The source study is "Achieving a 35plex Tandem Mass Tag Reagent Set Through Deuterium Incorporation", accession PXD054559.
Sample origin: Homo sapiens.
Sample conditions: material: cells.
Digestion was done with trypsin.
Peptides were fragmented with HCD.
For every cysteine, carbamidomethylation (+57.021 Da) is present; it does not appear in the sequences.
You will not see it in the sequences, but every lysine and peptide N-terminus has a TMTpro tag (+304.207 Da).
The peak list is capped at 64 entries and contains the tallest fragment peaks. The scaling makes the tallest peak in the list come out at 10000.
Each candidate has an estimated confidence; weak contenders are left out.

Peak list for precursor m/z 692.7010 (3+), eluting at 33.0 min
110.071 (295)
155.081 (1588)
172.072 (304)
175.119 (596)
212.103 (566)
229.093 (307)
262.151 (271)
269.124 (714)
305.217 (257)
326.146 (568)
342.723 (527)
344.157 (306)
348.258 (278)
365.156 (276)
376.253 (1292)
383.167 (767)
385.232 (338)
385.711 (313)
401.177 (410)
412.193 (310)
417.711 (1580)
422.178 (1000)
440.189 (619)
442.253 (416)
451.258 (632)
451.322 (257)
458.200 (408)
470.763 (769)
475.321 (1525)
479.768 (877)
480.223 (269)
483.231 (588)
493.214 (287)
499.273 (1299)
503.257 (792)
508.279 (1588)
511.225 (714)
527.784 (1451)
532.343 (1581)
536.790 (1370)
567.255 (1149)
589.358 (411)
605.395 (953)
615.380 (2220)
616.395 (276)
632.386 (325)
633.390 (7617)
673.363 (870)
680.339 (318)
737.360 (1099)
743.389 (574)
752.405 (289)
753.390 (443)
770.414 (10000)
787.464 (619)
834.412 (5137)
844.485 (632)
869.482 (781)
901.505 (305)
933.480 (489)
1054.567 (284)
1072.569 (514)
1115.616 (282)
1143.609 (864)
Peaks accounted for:
mz,ion
155.081,PG internal
172.072,GGG internal
175.119,y1
212.103,PGG internal
229.093,GGGG internal
262.151,y2
269.124,PGGG internal
305.217,tag ion
326.146,PGGGG internal
348.258,a1
376.253,b1
383.167,PGGGGG internal
385.711,y8-CH4SO^2
417.711,y8^2
475.321,b2
480.223,y4
503.257,y5-CH4SO
532.343,b3
567.255,y5
605.395,a4
615.380,b4-H2O
633.390,b4
673.363,y7-CH4SO
680.339,y6
737.360,y7
770.414,y8-CH4SO
787.464,b6
834.412,y8
844.485,b7
869.482,y9-CH4SO
901.505,b8
933.480,y9
1054.567,b11-H2O
1072.569,b11
1115.616,a12
1143.609,b12
Hits:
  AVGTPGGGGGGAVPGISAM(ox)SR (almost certain, 99%)
Elemental formula: C80[13C]7H147N25[15N]2O29S
Monoisotopic mass: 2075.0754 Da
Precursor mass error: +2.8 ppm
Explained intensity: 74%
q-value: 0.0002
From protein: Protein PRRC2A (PRRC2A, P48634)
Position in protein: 1350-1370
Neutral mass: 2075.081 Da
Order not fixed by the main ion series: P5-G6, A18-M19